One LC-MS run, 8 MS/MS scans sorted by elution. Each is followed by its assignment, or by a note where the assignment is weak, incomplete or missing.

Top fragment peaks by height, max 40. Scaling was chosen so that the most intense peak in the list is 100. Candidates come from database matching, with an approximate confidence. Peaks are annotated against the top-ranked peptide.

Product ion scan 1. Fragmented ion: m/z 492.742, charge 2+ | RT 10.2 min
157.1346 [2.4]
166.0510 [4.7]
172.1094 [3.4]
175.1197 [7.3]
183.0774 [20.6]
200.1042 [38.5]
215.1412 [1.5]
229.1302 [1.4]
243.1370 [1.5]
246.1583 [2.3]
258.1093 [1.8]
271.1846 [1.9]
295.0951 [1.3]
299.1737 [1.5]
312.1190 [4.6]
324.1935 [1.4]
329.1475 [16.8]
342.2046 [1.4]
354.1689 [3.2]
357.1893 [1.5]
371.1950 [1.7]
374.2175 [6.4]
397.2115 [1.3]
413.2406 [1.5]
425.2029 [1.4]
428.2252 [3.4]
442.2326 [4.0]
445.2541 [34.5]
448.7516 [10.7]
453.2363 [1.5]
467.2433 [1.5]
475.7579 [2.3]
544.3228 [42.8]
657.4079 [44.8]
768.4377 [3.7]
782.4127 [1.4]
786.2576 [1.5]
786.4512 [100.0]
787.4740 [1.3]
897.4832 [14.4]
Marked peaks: none made
Candidate peptides: no reliable match
Seems to contain ions of: AQELVAQAR (2+, m/z 493.28): y1+ 175.1197, b2+ 200.1042, y2+ 246.1583, b3+ 329.1475, y3+ 374.2175, b4+ 442.2326, y4+ 445.2541, y5+ 544.3228, y6+ 657.4079, y7+ 786.4512

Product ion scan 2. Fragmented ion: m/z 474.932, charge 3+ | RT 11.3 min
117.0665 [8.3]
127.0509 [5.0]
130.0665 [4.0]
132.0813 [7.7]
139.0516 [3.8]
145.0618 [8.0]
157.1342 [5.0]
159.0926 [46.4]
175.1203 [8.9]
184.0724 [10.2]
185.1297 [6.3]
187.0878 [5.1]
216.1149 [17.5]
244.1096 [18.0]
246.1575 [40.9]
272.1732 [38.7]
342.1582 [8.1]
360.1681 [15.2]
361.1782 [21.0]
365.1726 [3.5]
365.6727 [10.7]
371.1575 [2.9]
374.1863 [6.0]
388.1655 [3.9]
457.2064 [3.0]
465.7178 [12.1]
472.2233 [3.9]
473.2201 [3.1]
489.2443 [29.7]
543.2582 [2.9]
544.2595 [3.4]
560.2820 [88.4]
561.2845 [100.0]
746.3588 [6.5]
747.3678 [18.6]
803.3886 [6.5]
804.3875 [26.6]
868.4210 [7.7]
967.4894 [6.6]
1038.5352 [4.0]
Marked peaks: none made
Candidate peptides: no peptide assigned

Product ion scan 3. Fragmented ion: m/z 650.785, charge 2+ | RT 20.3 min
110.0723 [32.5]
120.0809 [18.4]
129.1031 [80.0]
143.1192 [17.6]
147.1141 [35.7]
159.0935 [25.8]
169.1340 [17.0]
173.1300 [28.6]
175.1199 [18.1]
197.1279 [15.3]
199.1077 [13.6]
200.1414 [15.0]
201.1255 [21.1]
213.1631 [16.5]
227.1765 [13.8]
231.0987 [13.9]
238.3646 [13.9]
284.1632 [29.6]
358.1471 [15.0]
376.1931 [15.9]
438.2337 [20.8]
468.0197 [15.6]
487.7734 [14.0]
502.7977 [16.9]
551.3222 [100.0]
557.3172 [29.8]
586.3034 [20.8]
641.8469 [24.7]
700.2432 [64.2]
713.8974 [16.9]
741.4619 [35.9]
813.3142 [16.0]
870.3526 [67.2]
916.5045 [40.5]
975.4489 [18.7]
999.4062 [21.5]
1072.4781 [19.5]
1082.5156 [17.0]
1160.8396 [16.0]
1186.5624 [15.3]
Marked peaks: none made
Candidate peptides: no reliable match

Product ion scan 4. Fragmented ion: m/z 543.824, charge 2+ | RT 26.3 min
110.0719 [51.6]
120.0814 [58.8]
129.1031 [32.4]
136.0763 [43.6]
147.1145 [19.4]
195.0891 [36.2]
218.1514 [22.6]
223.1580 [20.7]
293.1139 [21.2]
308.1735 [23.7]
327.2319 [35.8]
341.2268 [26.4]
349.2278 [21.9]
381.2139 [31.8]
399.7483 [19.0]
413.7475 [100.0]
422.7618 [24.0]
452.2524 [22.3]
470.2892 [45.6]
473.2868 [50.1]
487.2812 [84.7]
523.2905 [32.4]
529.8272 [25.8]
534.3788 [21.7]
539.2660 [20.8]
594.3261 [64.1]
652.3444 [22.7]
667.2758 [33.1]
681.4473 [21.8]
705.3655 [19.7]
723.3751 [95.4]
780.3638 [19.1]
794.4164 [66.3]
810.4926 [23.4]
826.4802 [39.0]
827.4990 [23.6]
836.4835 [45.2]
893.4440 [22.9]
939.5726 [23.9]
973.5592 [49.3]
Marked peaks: none made
Candidate peptides: unknown

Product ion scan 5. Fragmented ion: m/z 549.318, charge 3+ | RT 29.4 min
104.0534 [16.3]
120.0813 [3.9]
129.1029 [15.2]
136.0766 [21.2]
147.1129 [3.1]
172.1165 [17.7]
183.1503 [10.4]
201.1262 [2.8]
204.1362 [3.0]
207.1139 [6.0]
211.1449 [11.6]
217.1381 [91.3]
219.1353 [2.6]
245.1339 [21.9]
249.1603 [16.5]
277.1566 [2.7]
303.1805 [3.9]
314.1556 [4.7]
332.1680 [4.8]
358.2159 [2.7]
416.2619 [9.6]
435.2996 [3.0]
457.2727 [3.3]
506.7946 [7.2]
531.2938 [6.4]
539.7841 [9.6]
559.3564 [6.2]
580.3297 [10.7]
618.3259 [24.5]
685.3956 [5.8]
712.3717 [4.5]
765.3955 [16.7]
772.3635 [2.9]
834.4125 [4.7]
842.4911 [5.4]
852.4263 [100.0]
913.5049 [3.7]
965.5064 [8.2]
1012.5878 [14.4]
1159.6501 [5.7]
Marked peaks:
mz,ion
147.1129,y1+
559.3564,y5+
1012.5878,y9+
506.7946,y9++
1159.6501,y10+
580.3297,y10++
685.3956,y12++
277.1566,b2+
129.1029,y1-H2O+
249.1603,a2+
120.0813,Imm-F
136.0766,Imm-Y
Candidate peptides:
#1 YLPIFPQEVGLNKK, probability 90%
PTMs: none
Bond coverage: 5 of 13
Probably mixed in: MISFSDIAGR (2+, m/z 548.78): b2+ 245.1339, y3+ 303.1805, y4+ 416.2619, y5+ 531.2938, y6+ 618.3259, y7+ 765.3955, y8+ 852.4263, y9+ 965.5064

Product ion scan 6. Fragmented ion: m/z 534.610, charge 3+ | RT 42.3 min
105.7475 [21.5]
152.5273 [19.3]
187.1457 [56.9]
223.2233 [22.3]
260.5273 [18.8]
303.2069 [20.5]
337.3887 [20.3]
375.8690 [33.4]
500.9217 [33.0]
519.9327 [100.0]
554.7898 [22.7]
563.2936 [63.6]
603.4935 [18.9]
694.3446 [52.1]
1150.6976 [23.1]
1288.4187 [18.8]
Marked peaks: none made
Candidate peptides: no confident match

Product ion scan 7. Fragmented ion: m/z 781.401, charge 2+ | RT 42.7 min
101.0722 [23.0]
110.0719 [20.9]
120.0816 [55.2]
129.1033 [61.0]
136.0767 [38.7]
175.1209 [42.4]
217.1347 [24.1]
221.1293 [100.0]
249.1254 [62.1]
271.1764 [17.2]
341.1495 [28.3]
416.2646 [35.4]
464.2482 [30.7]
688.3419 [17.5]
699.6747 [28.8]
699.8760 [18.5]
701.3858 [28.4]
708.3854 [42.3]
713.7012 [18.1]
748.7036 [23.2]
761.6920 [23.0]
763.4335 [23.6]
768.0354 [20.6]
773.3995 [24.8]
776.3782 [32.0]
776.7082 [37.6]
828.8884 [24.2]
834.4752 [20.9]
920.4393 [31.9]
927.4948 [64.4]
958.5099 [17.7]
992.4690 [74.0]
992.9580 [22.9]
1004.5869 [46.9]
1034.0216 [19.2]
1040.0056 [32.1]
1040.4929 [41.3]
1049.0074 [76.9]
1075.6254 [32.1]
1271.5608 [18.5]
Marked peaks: none made
Candidate peptides: none found

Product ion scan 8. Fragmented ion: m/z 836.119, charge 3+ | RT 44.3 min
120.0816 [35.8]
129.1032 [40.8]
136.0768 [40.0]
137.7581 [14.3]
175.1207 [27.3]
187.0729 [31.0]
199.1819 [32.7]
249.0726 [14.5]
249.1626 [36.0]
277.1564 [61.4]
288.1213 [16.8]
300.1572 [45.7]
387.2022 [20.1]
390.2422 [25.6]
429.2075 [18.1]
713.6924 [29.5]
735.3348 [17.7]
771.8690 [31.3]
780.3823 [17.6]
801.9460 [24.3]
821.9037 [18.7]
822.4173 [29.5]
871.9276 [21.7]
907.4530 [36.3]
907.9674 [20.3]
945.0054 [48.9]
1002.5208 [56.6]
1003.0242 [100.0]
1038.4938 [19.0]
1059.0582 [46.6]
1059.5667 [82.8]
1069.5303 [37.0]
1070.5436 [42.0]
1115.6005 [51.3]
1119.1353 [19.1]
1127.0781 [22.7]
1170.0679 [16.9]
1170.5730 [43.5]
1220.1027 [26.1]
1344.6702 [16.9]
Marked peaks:
mz,ion
175.1207,y1+
801.9460,y14++
945.0054,y17++
1002.5208,y18++
1059.0582,y19++
1115.6005,y20++
277.1564,b2+
390.2422,b3+
907.9674,y16-NH3++
249.1626,a2+
300.1572,int. DLA
120.0816,Imm-F
136.0768,Imm-Y
1003.0242,y18++ 13C
1059.5667,y19++ 13C
Candidate peptides:
#1 YLLLDGNDTGLVFDRLNDLALR, probability 90%
PTMs: none
Bond coverage: 6 of 21

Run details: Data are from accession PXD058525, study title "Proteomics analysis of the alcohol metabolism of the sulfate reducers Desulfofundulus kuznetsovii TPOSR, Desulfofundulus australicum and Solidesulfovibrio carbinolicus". Digestion of the proteins employed trypsin. MS instrument: Orbitrap Exploris 480 | fragmentation: HCD.